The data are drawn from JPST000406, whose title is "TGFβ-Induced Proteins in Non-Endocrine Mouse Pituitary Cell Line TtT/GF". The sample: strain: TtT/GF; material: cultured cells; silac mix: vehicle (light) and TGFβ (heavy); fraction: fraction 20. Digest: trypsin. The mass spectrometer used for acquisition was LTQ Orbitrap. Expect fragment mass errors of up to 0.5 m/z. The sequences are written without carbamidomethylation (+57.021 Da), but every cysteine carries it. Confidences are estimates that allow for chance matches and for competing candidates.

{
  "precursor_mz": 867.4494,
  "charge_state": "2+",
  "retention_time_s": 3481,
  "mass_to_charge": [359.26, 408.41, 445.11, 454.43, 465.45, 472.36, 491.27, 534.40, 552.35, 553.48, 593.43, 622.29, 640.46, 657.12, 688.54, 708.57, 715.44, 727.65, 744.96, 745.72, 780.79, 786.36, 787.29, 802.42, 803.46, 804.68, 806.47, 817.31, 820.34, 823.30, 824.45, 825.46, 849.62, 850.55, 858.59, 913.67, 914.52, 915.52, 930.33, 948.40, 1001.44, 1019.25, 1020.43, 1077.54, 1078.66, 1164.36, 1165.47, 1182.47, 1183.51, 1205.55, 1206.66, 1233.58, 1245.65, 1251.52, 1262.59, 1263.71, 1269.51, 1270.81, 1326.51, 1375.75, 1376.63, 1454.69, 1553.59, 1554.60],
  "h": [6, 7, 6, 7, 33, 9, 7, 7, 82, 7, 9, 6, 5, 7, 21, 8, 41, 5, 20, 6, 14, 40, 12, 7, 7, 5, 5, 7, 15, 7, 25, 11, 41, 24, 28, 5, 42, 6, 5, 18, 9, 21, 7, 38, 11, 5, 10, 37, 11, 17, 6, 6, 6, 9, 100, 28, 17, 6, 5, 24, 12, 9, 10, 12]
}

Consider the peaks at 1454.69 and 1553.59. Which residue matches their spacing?
Taking the difference yields 98.90, in agreement with valine (V), residue mass 99.07.

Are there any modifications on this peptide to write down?
Yes, it carries a heavy SILAC label on R16.

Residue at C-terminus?
That is arginine (R).

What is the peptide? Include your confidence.
SSAILGQYQAYSGQVR[Label:13C(6)] (confidence 99%)

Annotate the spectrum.
b_4	359.26
y_3	408.41
b_5-H2O	454.43
y_4	465.45
b_5	472.36
y_5-H2O	534.40
y_5	552.35
y_5 M+1	553.48
b_7-NH3	640.46
y_12 2+	688.54
y_6	715.44
y_13 2+	744.96
y_14 2+	780.79
y_7	786.36
y_7 M+1	787.29
b_8-H2O	802.42
b_8-NH3	803.46
b_8	820.34
p-H2O 2+	858.59
y_8	914.52
y_8 M+1	915.52
b_9-H2O	930.33
b_9	948.40
b_10-H2O	1001.44
b_10	1019.25
b_10 M+1	1020.43
y_9	1077.54
y_9 M+1	1078.66
b_11-H2O	1164.36
b_11-NH3	1165.47
b_11	1182.47
b_11 M+1	1183.51
y_10	1205.55
y_10 M+1	1206.66
y_11-NH3	1245.65
b_12-H2O	1251.52
y_11	1262.59
y_11 M+1	1263.71
b_12	1269.51
b_13	1326.51
y_12	1375.75
y_12 M+1	1376.63
b_14	1454.69
b_15	1553.59

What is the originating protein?
GDH/6PGL endoplasmic bifunctional protein (H6pd, Q8CFX1), residues 303 to 318.

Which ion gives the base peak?
What appears at m/z 1262.59 is y_11, namely the last 11 residues (GQYQAYSGQVR), charge 1+.